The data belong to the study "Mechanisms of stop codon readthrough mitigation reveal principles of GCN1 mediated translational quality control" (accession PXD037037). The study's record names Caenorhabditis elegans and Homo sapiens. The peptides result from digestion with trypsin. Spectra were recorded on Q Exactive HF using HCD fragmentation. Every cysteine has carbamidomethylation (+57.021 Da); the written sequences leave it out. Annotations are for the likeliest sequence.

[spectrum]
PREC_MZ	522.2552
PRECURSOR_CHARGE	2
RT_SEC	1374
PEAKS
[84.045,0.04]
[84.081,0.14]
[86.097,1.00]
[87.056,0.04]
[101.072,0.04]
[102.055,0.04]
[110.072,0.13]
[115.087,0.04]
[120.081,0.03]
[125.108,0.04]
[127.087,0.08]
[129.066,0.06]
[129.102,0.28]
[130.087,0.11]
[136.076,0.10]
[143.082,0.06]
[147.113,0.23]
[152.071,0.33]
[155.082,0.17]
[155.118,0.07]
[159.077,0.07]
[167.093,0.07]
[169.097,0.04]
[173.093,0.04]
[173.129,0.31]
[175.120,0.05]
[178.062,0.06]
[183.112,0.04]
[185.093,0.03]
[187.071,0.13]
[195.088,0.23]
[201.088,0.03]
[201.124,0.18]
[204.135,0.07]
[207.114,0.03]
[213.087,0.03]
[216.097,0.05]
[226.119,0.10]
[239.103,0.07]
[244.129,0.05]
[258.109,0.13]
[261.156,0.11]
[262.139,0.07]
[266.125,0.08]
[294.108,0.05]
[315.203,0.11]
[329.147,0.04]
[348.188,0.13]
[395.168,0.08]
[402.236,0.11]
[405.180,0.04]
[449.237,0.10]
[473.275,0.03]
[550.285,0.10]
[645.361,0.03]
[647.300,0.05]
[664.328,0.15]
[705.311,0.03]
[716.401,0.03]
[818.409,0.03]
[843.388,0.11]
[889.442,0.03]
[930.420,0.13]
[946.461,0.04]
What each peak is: {"y1+ +K": 147.113, "y3+ +PA": 315.203, "y5+ +SA": 473.275, "y10+": 818.409, "y11+ +A": 889.442, "y12+ +G": 946.461, "b2+ +PG": 155.082, "b3+ +A": 226.119, "y1-H2O+": 129.102, "y1-NH3+": 130.087, "y2-NH3+": 201.124, "a2+": 127.087, "imm(K-NH3)": 84.081}
Proposed sequence: PGAGGGSSSAPAK (confidence 90%)
Modified residues: none | Molecular formula: C42H70N14O17 | Calculated mass: 1042.5043 Da | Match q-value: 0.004 | Protein: Dihydrolipoyllysine-residue succinyltransferase component of 2-oxoglutarate dehydrogenase complex, mitochondrial (dlst-1, O45148) | Residues: 138-150 | Species: Caenorhabditis elegans | Measured neutral mass: 1042.496 Da